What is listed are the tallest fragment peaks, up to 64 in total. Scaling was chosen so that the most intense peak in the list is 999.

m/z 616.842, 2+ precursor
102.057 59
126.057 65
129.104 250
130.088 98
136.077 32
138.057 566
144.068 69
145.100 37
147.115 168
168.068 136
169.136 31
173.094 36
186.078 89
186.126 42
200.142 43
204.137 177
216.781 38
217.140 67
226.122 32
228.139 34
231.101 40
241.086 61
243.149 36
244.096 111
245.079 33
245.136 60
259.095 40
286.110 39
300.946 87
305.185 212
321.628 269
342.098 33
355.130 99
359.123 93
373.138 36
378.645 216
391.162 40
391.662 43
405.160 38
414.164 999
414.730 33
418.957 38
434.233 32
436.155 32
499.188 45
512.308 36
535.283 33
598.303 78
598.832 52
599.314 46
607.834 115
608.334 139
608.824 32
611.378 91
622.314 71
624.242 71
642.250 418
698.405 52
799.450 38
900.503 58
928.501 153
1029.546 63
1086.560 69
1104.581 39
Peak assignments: 129.104: y_1-H2O, 305.185: y_3, 204.137: y_2, 147.115: y_1, 928.501: b_9, 608.334: parent-NH3^2, 607.834: parent-H2O^2, 130.088: y_1-NH3, 611.378: b_6, 622.314: y_6, 1086.560: b_11, 1029.546: b_10, 102.057: immonium E, 900.503: a_9, 698.405: b_7, 186.126: y_2-H2O, 799.450: b_8, 512.308: b_5, 535.283: y_5, 434.233: y_4
ID: RNGALVSTETGK (99%)
Modifications: none | Molecular formula: C50H89N17O19 | Theoretical neutral mass: 1231.6521 Da | Explained intensity: 30% | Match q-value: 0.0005 | Order not shown by the fragments: R1-L5

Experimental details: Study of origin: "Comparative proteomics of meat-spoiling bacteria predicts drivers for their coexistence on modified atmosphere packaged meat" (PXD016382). Sample conditions: material: bacterial cells; medium: meat simulation medium; time: exponential growth phase. Proteins were digested with trypsin. The fragmentation method was HCD, and the measurements were made on Q Exactive HF-X.